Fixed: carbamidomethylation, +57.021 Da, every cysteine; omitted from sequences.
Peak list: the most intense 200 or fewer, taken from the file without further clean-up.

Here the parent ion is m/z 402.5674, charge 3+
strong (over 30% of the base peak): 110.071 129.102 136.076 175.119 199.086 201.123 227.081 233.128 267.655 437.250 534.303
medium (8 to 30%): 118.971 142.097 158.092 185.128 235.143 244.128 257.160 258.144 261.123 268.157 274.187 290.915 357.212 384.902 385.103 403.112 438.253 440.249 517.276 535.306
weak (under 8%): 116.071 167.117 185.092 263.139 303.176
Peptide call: IKDLTTPYVR
Match probability: 90%
Next best: IKEVTTPYVR - 10%
Another sequence also explains some of the peaks.
Error: -1.0 ppm
Protein: Serine (or cysteine) proteinase inhibitor, clade A, member 3C (Serpina3c, A0A0G2JSK1)
Organism: Rattus norvegicus
Ions assigned for the first candidate:
175.119: y1+
274.187: y2+
437.250: y3+
534.303: y4+
267.655: y4++
357.212: b3+
158.092: y1-NH3+
257.160: y2-NH3+
517.276: y4-NH3+
233.128: int PY-CO
235.143: int YV-CO
244.128: int KD
261.123: int PY
263.139: int YV
136.076: Y immonium
268.157: y4++ isotope
438.253: y3+ isotope
535.306: y4+ isotope

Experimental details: Sample source (organism): Rattus norvegicus. The study defines the protein composition of scent marks deposited by female rats and compares it with voided urine and clitoral gland extracts to identify the tissue origin of scent proteins. Samples come from Brown Norway and Wistar Han laboratory females and from wild-caught females, and were analysed by label-free quantitative proteomics. Conditions of this sample: method: nanoLC-MS/MS, data-dependent acquisition, label-free. Digestion of the proteins employed trypsin.